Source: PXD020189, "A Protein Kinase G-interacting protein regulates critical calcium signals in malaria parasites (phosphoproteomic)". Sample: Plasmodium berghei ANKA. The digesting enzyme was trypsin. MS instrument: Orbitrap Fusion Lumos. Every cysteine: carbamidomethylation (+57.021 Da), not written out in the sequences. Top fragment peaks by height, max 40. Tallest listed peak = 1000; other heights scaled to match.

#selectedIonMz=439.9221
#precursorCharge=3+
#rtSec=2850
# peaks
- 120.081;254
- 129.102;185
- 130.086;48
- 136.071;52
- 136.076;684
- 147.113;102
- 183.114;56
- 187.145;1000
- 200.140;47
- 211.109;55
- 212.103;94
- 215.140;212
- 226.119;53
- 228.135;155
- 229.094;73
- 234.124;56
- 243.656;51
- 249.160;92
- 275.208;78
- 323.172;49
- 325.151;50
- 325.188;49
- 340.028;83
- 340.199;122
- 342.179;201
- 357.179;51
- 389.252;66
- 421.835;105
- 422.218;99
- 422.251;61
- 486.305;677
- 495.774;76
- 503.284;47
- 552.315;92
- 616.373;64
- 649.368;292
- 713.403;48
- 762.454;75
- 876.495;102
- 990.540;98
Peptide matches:
1. TLLNNLYPNKK, very high
Modified residues: none | Elemental formula: C60H100N16O17 | Monoisotopic mass: 1316.7452 Da | Precursor error: -0.6 ppm | Matched intensity: 78% | Source protein: Insulinase, putative (PBANKA_0929800, A0A509AIV0) | Position in protein: 166-176 | Organism: Plasmodium berghei | Observed mass: 1316.744 Da
Matched peaks:
ion	m/z
a2	187.145
imm. Y	136.076
y4	486.305
y5	649.368
b2	215.140
int(LNN)	342.179
y1-H2O	129.102
int(LN)	228.135
int(PNK)	340.199
y1	147.113
y7	876.495
y8	990.540
int(PN)	212.103
y9++	552.315
y2	275.208
y8++	495.774
y6	762.454
int(NN)	229.094
y3	389.252
y4++	243.656
y5++	325.188
y1-NH3	130.086
int(LN-CO)	200.140